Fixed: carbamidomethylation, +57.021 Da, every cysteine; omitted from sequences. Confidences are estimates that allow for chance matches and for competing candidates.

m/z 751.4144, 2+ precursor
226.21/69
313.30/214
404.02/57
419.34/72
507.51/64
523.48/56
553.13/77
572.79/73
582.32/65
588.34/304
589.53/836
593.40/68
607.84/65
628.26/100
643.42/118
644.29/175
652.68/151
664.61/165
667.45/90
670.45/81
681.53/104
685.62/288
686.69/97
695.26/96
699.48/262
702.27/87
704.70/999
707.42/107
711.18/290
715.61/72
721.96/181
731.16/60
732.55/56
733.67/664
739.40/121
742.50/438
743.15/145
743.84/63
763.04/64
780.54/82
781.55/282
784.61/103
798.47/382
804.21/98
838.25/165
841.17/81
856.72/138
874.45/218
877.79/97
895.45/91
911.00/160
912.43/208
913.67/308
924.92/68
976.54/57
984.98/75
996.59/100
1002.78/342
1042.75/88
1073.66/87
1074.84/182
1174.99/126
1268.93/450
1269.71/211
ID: VVETAQAVDGKAVSK [very high]
Monoisotopic mass: 1500.8148 Da
Precursor mass error: -0.3 ppm
Intensity explained: 48%
Cleavages seen: 10 of 14
Measured neutral mass: 1500.814 Da
Order taken from the database: G10-V13, S14-K15
Marked peaks: 589.53 -> y6, 628.26 -> b6, 652.68 -> y13 2+, 681.53 -> b7-H2O, 699.48 -> b7, 702.27 -> y14 2+, 704.70 -> y7, 742.50 -> precursor-H2O 2+, 780.54 -> b8-H2O, 781.55 -> b8-NH3, 798.47 -> b8, 856.72 -> y9-H2O, 874.45 -> y9, 913.67 -> b9, 1002.78 -> y10, 1073.66 -> y11, 1174.99 -> y12, 1268.93 -> b13

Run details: Biological source: Arabidopsis thaliana. Leaf proteins extracted in Tris buffer, Strep-Tactin XT affinity purification, biotin elution, SDS-PAGE whole-lane in-gel trypsin digestion; nanoLC C18 60 min gradient, Q Exactive HF data-dependent MS/MS, Proteome Discoverer Sequest HT. Sample details: material: leaf; time: 6 weeks after germination; medium: soil, short-day; extract: Strep-Tactin XT affinity pull-down eluate. The protease used was trypsin. The fragmentation method was CID, and the measurements were made on Q Exactive HF. Fragment m/z values are accurate only to about 0.5.